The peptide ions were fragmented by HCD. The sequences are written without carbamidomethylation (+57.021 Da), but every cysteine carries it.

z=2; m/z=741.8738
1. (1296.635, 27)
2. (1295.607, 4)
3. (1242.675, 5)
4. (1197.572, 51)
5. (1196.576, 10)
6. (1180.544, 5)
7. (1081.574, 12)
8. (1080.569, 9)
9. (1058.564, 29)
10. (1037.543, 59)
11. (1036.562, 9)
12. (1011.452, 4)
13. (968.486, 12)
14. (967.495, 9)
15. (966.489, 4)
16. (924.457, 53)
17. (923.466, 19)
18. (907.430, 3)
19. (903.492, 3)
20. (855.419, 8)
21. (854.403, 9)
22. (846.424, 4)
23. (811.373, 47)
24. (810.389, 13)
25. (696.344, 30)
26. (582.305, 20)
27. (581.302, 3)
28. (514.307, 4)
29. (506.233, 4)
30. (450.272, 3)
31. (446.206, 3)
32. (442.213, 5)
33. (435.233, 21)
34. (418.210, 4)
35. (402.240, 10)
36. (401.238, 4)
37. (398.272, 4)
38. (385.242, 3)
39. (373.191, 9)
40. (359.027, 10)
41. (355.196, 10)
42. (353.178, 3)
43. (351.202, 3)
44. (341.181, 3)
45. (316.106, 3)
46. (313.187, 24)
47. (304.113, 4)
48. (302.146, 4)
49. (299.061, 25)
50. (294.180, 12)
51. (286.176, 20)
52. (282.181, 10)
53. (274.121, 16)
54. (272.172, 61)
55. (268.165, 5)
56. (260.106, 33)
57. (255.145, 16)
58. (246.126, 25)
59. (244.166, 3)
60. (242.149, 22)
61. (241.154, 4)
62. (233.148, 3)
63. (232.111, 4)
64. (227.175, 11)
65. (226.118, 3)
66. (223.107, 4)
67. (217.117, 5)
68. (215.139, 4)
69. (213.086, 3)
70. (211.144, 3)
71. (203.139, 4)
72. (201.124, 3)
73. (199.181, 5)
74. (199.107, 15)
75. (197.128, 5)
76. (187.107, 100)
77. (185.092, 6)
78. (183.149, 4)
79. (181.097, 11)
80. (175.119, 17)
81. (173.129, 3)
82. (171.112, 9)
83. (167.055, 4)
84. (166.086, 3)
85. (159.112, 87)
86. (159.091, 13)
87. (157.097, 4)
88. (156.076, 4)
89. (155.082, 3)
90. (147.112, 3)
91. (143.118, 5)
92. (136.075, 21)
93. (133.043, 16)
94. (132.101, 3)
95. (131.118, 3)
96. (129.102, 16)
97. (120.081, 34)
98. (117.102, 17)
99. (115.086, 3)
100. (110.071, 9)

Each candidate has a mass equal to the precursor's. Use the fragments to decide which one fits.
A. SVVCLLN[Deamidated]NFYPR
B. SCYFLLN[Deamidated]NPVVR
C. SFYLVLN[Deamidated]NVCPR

A, namely SVVCLLN[Deamidated]NFYPR.

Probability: 98%
Annotation: 120.08 imm F, 133.04 imm C(cam), 136.08 imm Y, 159.11 a2+, 175.12 y1+, 187.11 b2+, 199.18 int. LL-CO, 227.18 int. LL, 232.11 int. VC-CO, 246.13 int. CL-CO, 255.15 y2-NH3+, 260.11 int. VC, 268.17 b3-H2O+, 272.17 y2+, 274.12 int. CL, 286.18 b3+, 373.19 int. VCL, 418.21 y3-NH3+, 435.23 y3+, 446.21 b4+, 582.31 y4+, 696.34 y5+, 811.37 y6+, 907.43 y7-NH3+, 924.46 y7+, 1037.54 y8+, 1180.54 y9-NH3+, 1197.57 y9+, 1296.64 y10+